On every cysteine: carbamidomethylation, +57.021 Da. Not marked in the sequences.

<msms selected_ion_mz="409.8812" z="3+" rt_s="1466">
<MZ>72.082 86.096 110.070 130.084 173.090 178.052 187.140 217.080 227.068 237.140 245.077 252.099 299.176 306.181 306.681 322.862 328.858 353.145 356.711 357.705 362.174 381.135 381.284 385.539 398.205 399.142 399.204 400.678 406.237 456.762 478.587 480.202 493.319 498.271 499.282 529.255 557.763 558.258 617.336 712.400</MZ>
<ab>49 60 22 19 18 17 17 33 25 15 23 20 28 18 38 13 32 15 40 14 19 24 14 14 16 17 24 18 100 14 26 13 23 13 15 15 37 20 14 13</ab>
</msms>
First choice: EDATVTIVHSR
Estimated confidence: almost certain
Elemental formula: C51H86N16O19; Calculated mass: 1226.6255 Da; Error: -3.0 ppm; Intensity explained: 42%; From protein: Bifunctional protein FolD (L484_006559, W9RX84); Residues: 259-269; Stretches of unproven order: E1-D2, H9-R11
Assigned peaks:
ion	m/z
V immonium	72.082
L/I immonium	86.096
H immonium	110.070
int(AT)	173.090
a2	217.080
b2	245.077
y5++	306.181
b4-H2O	399.142
y3	399.204
y7++	406.237
y8++	456.762
y4	498.271
y6	712.400

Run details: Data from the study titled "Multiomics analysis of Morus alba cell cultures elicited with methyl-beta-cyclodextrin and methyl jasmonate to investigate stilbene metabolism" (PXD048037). The sample was obtained from Morus alba. Experimental condition: material: suspension culture cells; extract: total protein, phenol extraction, tryptic digest. Digested with trypsin. The fragmentation method was CID, and the measurements were made on 6550 iFunnel Q-TOF LC/MS.